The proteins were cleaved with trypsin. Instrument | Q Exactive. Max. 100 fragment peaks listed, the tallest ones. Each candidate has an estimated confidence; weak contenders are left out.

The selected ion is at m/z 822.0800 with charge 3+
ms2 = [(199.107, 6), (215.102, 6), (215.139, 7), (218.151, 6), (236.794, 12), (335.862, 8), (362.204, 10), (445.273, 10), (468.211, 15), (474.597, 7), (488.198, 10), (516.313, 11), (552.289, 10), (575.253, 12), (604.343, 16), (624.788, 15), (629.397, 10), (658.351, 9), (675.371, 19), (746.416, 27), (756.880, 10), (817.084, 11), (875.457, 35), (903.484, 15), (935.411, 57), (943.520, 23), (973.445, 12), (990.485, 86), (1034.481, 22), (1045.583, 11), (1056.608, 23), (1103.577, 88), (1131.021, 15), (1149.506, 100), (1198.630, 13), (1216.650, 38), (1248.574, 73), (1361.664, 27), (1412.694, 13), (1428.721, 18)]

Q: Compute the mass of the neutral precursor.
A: 2463.218 Da; that is (m/z − 1.00728) times 3.

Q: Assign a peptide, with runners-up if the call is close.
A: KDEDGNYLVDVILDEAANKGTGK
P(correct): 0.99
Also possible: none

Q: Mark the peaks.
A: 362.20 y4, 604.34 y6, 675.37 y7, 746.42 y8, 875.46 y9, 990.49 y10, 1103.58 y11, 552.29 y11(2+), 1216.65 y12, 903.48 y17(2+), 488.20 b4, 935.41 b8, 468.21 b8(2+), 1034.48 b9, 1149.51 b10, 575.25 b10(2+), 1248.57 b11, 624.79 b11(2+), 1361.66 b12, 658.35 y7-NH3, 1198.63 y12-H2O, 215.10 int VD
Further peaks fit a co-eluting peptide: ITDEQLDQAIANIAK, charge 2, m/z 821.94; its peaks: 215.14 b2, 218.15 y2, 445.27 y4, 516.31 y5, 629.40 y6, 943.52 y9, 1056.61 y10